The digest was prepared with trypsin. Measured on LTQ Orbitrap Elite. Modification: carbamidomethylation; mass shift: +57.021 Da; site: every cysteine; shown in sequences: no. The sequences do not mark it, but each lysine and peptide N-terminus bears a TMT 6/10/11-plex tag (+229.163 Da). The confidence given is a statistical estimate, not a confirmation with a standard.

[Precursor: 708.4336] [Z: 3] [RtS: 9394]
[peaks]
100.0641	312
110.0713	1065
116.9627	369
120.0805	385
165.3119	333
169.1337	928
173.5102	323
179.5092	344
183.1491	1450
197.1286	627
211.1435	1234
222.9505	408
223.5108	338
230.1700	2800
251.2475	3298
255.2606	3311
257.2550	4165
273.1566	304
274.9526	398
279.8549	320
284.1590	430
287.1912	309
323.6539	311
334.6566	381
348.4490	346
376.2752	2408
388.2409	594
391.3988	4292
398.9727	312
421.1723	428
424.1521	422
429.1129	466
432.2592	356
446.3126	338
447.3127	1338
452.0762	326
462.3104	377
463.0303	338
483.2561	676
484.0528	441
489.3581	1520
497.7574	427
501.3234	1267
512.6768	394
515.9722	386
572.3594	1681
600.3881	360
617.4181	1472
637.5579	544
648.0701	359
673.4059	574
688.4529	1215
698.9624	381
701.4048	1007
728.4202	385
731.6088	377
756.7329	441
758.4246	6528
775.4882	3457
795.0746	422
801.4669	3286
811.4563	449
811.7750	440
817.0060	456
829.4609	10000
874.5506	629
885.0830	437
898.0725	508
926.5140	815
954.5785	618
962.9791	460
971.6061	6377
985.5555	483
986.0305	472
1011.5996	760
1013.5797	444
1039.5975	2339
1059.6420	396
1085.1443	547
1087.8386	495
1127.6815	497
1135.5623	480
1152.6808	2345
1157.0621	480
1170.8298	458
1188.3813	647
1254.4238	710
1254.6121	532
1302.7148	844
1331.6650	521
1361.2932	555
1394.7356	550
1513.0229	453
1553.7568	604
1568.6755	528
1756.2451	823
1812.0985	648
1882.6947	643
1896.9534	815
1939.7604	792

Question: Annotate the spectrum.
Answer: {"376.28": "y1+ +K", "489.36": "y2+ +L", "617.42": "y3+ +Q", "688.45": "y4+ +A", "775.49": "y5+ +S", "874.55": "y6+ +V", "971.61": "y7+ +P", "287.19": "b1+ +G", "388.24": "b2+ +T", "501.32": "b3+ +I", "572.36": "b4+ +A", "701.40": "b5+ +E", "758.42": "b6+ +G", "829.46": "b7+ +A", "926.51": "b8+ +P", "1039.60": "b9+ +I", "1152.68": "b10+ +I", "600.39": "y3-NH3+", "954.58": "y7-NH3+", "811.46": "b7-H2O+", "673.41": "a5+", "801.47": "a7+", "1011.60": "a9+", "169.13": "PV-CO internal", "183.15": "PI-CO internal", "197.13": "PV internal", "211.14": "PI internal", "284.16": "PVS internal", "483.26": "PVSAQ internal", "230.17": "intact tag"}

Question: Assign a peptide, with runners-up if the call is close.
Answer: {"GTIAEGAPIIPVSAQLK": "very strong, 99%"}

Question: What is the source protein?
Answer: protein-synthesizing GTPase (MGAL_10B062823, A0A8B6F9L7), residues 227 to 243.

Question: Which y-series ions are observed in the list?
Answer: y1, y2, y3, y4, y5, y6 and y7.

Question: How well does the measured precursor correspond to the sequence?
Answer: The m/z should be 708.4329 in theory, so the error is +1.1 ppm.

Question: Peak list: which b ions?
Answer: b1, b2, b3, b4, b5, b6, b7, b8, b9 and b10.